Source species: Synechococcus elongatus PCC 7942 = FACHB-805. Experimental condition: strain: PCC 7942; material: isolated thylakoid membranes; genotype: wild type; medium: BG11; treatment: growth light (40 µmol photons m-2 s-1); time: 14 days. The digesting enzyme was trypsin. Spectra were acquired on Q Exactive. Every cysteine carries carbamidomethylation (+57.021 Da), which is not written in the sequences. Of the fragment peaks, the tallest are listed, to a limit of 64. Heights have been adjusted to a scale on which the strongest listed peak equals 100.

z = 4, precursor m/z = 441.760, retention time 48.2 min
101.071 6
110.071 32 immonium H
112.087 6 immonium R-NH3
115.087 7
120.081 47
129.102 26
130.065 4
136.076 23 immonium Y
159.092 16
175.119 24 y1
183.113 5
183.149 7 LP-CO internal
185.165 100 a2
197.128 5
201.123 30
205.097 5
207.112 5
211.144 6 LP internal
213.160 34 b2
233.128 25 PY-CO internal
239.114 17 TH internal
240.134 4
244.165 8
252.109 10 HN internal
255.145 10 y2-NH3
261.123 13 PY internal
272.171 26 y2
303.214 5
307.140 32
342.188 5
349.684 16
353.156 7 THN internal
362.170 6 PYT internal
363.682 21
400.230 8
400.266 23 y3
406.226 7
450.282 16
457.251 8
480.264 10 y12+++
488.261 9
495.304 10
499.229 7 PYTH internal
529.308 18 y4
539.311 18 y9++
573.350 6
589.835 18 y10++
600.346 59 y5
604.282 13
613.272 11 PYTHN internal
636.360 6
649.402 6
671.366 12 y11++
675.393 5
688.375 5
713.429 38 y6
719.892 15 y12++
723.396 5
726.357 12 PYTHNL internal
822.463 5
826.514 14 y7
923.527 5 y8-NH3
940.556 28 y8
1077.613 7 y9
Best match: IVLPYTHNLLAEKPR 99%
Mods: none; Molecular formula: C82H134N22O21; Monoisotopic mass: 1763.0094 Da; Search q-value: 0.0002; Species: Synechococcus elongatus; Measured neutral mass: 1763.011 Da